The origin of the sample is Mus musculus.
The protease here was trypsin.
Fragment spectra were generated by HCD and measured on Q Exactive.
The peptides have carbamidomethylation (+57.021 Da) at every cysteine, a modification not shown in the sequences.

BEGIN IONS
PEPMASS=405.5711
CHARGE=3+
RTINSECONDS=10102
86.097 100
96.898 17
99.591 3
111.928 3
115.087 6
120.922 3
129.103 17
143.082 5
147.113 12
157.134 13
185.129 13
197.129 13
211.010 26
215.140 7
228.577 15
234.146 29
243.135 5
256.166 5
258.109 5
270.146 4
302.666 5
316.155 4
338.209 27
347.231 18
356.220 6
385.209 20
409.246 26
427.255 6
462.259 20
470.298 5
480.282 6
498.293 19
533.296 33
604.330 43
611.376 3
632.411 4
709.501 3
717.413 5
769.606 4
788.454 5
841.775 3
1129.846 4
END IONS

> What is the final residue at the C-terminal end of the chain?
Lysine, written K.

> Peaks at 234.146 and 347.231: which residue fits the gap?
The gap is 113.085, which matches leucine or isoleucine (L/I), residue mass 113.084.

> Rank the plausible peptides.
EILAAIAADLSK (99%)

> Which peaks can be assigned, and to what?
147.113 [y(1)], 234.146 [y(2)], 347.231 [y(3)], 462.259 [y(4)], 533.296 [y(5)], 604.330 [y(6)], 302.666 [y(6)++], 717.413 [y(7)], 788.454 [y(8)], 243.135 [b(2)], 356.220 [b(3)], 427.255 [b(4)], 498.293 [b(5)], 611.376 [b(6)], 129.103 [y(1)-H2O], 338.209 [b(3)-H2O], 409.246 [b(4)-H2O], 480.282 [b(5)-H2O], 215.140 [a(2)], 470.298 [a(5)], 115.087 [internal-AA-CO], 143.082 [internal-AA], 157.134 [internal-LA-CO], 185.129 [internal-LA], 256.166 [internal-LAA], 258.109 [internal-AAD], 86.097 [imm(L/I)]

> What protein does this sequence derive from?
Aldehyde dehydrogenase family 3 member A2 (Aldh3a2, P47740), residues 40 to 51; number of other genes with the same peptide: 2.

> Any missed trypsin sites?
Missed cleavages: none.

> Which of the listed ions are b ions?
b2, b3, b4, b5 and b6.

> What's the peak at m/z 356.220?
The ion at m/z 356.220 is b(3), corresponding to the first 3 residues (EIL), charge 1+.